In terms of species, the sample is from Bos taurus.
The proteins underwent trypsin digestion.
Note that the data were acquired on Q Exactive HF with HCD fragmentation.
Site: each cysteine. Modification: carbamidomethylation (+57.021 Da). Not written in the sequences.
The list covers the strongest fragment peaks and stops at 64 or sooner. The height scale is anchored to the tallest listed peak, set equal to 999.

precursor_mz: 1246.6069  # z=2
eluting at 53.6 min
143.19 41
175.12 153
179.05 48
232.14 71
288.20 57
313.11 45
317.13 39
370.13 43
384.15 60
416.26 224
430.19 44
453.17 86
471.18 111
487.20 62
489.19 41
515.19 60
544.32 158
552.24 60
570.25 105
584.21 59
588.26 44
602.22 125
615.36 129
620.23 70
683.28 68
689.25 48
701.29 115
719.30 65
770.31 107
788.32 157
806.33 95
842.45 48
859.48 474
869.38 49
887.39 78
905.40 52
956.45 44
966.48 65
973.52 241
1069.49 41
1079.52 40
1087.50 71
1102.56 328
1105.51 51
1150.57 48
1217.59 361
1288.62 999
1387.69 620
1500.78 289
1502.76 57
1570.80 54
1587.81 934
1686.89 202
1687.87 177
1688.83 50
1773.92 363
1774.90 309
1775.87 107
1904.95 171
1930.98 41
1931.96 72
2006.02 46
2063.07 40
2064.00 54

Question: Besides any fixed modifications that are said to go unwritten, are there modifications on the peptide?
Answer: Yes. Present: deamidation on N3.

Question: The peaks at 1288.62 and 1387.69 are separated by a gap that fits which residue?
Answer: The observed gap, 99.07, agrees with the residue mass of valine (V), 99.07.

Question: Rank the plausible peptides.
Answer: VSN[Deamidated]GAGTMSVSLVADENPFAQGALR
Probability correct: 0.90

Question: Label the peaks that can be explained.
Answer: 175.12 is y1, 288.20 is y2, 416.26 is y4, 544.32 is y5, 615.36 is y6, 859.48 is y8, 973.52 is y9, 1102.56 is y10, 1217.59 is y11, 1288.62 is y12, 1387.69 is y13, 1500.78 is y14, 1587.81 is y15, 1686.89 is y16, 1773.92 is y17, 1904.95 is y18, 430.19 is b5, 588.26 is b7, 719.30 is b8, 806.33 is b9, 905.40 is b10, 1105.51 is b12, 842.45 is y8-NH3, 1570.80 is y15-NH3, 570.25 is b7-H2O, 701.29 is b8-H2O, 788.32 is b9-H2O, 887.39 is b10-H2O, 1087.50 is b12-H2O

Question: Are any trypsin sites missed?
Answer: Zero missed sites.

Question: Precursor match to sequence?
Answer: The calculated m/z equals 1246.6079; accordingly, the error equals -0.8 ppm.